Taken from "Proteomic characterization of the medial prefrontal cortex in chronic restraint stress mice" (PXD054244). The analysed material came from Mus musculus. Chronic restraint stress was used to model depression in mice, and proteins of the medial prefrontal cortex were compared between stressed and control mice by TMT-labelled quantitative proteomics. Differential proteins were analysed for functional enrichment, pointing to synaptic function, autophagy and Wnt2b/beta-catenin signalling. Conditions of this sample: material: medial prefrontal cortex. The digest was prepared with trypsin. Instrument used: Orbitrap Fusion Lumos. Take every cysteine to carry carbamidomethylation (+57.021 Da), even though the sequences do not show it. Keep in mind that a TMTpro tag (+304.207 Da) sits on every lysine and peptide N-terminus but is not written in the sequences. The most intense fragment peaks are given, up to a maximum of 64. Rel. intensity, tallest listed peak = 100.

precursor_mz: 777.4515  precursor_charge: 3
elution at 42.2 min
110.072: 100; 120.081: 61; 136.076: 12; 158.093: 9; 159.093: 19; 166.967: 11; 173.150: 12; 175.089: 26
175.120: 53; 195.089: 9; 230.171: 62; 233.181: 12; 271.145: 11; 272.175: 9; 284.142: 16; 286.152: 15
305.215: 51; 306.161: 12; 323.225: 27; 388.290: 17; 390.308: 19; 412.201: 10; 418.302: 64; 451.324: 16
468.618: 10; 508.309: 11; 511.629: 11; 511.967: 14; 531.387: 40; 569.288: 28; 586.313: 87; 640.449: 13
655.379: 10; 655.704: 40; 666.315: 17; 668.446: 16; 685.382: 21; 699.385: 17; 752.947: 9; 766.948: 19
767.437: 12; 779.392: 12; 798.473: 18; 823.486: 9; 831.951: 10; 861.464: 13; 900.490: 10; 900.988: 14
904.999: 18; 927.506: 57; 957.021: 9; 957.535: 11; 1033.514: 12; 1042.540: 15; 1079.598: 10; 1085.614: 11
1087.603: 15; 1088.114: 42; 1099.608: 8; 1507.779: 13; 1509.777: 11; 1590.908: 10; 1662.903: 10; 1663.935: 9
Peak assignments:
175.120,y1 +R
586.313,y4 +PWQ
685.382,y5 +V
798.473,y6 +I
927.506,y7 +E
1042.540,y8 +D
1662.903,y11 +GMK
831.951,y11 2+
900.490,y12 2+ +H
957.021,y13 2+ +L
418.302,b1 +L
531.387,b2 +L
668.446,b3 +H
766.948,b8 2+
823.486,b9 2+ +I
158.093,y1-NH3
286.152,y2-NH3
569.288,y4-NH3
390.308,a1
640.449,a3
195.089,int HG
284.142,int PW
412.201,int PWQ
110.072,immonium H
159.093,immonium W
305.215,cleaved tag
900.988,y12 2+ isotope
Candidate: LLHGMKDEIVPWQR
Estimated confidence: firm, 99%
Mods: only the fixed ones
Formula: C94[13C]14H174N24[15N]4O26S
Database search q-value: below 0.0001
From protein: Palmitoyl-protein thioesterase ABHD10, mitochondrial (Abhd10, Q6PE15)
Protein positions: 234-247
Observed mass: 2329.333 Da